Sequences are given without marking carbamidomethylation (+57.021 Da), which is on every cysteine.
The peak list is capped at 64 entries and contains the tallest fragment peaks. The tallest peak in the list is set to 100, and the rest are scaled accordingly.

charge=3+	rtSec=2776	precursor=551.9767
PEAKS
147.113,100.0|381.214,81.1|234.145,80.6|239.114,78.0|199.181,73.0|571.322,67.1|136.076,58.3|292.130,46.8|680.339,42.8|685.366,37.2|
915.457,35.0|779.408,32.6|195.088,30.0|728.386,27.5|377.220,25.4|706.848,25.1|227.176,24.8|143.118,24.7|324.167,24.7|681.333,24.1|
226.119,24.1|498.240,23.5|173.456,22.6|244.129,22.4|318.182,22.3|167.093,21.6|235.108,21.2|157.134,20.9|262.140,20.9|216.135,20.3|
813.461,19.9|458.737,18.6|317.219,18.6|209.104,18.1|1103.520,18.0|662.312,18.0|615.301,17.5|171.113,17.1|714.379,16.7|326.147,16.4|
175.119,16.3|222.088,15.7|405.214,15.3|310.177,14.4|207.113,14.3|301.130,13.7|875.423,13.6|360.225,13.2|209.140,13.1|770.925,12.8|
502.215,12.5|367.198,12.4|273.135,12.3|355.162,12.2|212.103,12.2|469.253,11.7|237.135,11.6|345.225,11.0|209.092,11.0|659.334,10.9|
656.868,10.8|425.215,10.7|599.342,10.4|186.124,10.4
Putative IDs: {"LLDKEEIKNPNNVK": "99%"}
Molecular formula: C72H124N20O24
Calculated mass: 1652.9097 Da
Mass error: -0.9 ppm
Matched intensity: 28%
Bond coverage: 10 of 13
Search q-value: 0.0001
Source protein: 3-deoxy-manno-octulosonate cytidylyltransferase (kdsB, D5RDS8)
Taxon: Fusobacterium nucleatum
Order not shown by the fragments: K4-E5, P10-N11, N12-V13
Annotated peaks: 147.113 = y1 | 360.225 = y3 | 571.322 = y5 | 685.366 = y6 | 813.461 = y7 | 656.868 = y11²⁺ | 714.379 = y12²⁺ | 770.925 = y13²⁺ | 227.176 = b2 | 599.342 = b5 | 728.386 = b6 | 199.181 = a2 | 326.147 = int NPN | 425.215 = int PNNV | 502.215 = int DKEE

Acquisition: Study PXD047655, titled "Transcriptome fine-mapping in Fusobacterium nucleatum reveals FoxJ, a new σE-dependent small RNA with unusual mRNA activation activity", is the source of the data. Source species: Fusobacterium nucleatum subsp. nucleatum ATCC 23726. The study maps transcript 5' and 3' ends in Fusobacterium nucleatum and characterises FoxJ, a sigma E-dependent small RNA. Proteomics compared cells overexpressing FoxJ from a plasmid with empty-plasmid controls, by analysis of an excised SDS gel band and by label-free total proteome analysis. Sample conditions: strain: ATCC 23726; material: cells; genome: NZ_CP028109.1. The proteins were cleaved with trypsin. Instrument = Orbitrap Fusion; fragmentation = HCD.